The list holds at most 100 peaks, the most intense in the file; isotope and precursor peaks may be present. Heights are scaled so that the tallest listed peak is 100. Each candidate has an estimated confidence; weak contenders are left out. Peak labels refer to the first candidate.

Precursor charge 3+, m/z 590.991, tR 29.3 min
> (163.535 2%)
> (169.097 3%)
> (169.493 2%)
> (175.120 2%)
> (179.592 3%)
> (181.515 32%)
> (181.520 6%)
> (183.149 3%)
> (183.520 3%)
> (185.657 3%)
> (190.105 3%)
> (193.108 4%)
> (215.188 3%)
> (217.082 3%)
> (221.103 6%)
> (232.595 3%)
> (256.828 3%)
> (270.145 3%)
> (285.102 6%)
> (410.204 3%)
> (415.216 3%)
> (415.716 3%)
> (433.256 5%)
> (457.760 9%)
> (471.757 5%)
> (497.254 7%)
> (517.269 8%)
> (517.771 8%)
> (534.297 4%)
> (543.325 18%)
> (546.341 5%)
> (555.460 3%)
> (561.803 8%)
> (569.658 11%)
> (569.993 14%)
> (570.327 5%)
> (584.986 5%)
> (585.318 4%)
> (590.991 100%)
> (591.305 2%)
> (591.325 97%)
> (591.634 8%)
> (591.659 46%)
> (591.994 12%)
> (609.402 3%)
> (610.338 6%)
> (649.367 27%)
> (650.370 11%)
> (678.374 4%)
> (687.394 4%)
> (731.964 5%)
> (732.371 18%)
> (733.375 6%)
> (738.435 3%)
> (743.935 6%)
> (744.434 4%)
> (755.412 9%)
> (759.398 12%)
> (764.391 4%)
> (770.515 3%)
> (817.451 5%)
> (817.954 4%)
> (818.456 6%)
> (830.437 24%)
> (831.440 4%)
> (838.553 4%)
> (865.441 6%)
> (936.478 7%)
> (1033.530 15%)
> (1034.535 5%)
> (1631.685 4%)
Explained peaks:
* 175.120 = y1+ +R
* 649.367 = y5+
* 764.391 = y6+ +D
* 865.441 = y7+ +T
* 936.478 = y8+ +A
* 1033.530 = y9+ +P
* 517.269 = y9++
* 687.394 = y12++ +VLK
* 743.935 = y13++ +L
* 817.451 = y14++ +M(ox)
* 285.102 = b2+ +HM(ox)
* 497.254 = b4+ +LV
* 610.338 = b5+ +L
* 738.435 = b6+ +K
* 561.803 = b10++
* 433.256 = y3-H2O+
* 221.103 = b2-CH4SO+
* 546.341 = b5-CH4SO+
* 818.456 = b7-NH3+
* 569.658 = prec-CH4SO+++
* 584.986 = prec-H2O+++
* 590.991 = prec+++
* 270.145 = int PAT
* 517.771 = y9++ iso1
* 569.993 = prec-CH4SO+++ iso1
* 570.327 = prec-CH4SO+++ iso2
* 585.318 = prec-H2O+++ iso1
* 591.325 = prec+++ iso1
* 591.659 = prec+++ iso2
* 591.994 = prec+++ iso3
* 650.370 = y5+ iso1
* 744.434 = y13++ iso1
* 817.954 = y14++ iso1
* 1034.535 = y9+ iso1
Candidate sequences:
1) HM(ox)LVLKPATDPTYLR: 99%
Modified residues: oxidation on M2; Formula: C80H131N21O22S; Calculated monoisotopic mass: 1769.9498 Da; Share of listed intensity explained: 67%; Bond coverage: 11 of 14; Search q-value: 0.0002; Protein match: Uncharacterized protein (CHLRE_12g555950v5, A0A2K3D5V4); Residues: 3636-3650

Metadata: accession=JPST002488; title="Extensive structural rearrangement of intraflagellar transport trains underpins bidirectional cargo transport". Sampled organism(s): Chlamydomonas reinhardtii. The sample: strain: CC-4422 (dhc1b-3, mt+); genotype: dhc1b-3 temperature-sensitive dynein-2 heavy chain mutant; material: cilia; treatment: 34 °C for 10 hours, in situ DSSO cross-linking; medium: Tris-acetate-phosphate (TAP); extract: DSSO cross-linked peptides, size exclusion chromatography fraction; fraction: SEC C4. Enzyme: trypsin. Instrument used: Orbitrap Eclipse.